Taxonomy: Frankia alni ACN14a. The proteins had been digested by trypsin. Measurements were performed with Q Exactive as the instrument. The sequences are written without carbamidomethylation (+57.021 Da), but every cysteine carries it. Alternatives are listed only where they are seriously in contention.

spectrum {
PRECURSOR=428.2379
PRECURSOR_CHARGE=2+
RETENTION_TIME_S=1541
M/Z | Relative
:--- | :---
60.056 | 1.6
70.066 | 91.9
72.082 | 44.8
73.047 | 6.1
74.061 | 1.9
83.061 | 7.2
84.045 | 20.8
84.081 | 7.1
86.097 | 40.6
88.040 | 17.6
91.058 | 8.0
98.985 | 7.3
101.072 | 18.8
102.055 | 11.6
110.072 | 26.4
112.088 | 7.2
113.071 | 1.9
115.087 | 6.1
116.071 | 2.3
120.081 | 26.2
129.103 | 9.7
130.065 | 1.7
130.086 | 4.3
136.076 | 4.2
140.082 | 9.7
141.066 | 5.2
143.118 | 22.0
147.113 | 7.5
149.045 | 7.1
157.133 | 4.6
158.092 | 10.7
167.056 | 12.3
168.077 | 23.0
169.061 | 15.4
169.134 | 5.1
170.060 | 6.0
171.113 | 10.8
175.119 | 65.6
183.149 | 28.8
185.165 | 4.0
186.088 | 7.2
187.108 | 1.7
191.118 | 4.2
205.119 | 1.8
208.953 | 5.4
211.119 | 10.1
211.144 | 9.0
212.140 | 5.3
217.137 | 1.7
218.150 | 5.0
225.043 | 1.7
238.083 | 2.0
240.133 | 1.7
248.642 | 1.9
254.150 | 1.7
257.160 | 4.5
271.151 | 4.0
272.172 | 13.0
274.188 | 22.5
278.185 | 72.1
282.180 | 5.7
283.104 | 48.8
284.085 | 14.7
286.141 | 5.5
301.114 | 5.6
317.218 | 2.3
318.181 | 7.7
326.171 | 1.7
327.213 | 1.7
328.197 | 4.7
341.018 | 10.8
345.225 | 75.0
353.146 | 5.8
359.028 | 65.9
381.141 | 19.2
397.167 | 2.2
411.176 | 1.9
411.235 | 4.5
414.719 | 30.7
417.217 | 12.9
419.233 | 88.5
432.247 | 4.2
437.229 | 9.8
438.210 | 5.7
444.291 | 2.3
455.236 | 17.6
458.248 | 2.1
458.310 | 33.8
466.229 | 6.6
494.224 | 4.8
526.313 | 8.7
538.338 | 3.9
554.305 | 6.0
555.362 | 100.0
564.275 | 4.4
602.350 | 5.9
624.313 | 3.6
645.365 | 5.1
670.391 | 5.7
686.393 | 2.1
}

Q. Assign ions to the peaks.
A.
| m/z | ion |
|---|---|
| 175.119 | y(1) +R |
| 274.188 | y(2) +V |
| 345.225 | y(3) +A |
| 458.310 | y(4) +L |
| 555.362 | y(5) +P |
| 278.185 | y(5)^2 |
| 670.391 | y(6) +D |
| 186.088 | b(2) +QG |
| 301.114 | b(3) +D |
| 257.160 | y(2)-17 |
| 327.213 | y(3)-18 |
| 328.197 | y(3)-17 |
| 538.338 | y(5)-17 |
| 168.077 | b(2)-18 |
| 169.061 | b(2)-17 |
| 283.104 | b(3)-18 |
| 284.085 | b(3)-17 |
| 381.141 | b(4)-17 |
| 494.224 | b(5)-17 |
| 564.275 | b(6)-18 |
| 101.072 | a(1) |
| 158.092 | a(2) |
| 419.233 | parent-18^2 |
| 143.118 | int(AV-28) |
| 171.113 | int(AV) |
| 183.149 | int(PL-28) |
| 211.144 | int(PL) |
| 282.180 | int(PLA) |
| 326.171 | int(DPL) |
| 70.066 | immonium P |
| 72.082 | immonium V |
| 84.045 | immonium Q-17 |
| 86.097 | immonium L/I |
| 88.040 | immonium D |
| 112.088 | immonium R-17 |

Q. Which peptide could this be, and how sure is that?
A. QGDPLAVR, very strong

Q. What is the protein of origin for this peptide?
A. DNA topoisomerase 1 (topA, Q0RBI4), residues 534 to 541.

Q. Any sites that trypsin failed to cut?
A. Missed cleavages: none.

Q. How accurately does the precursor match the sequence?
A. Calc. m/z 428.2378, error +0.3 ppm.

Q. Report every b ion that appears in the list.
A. b2 and b3.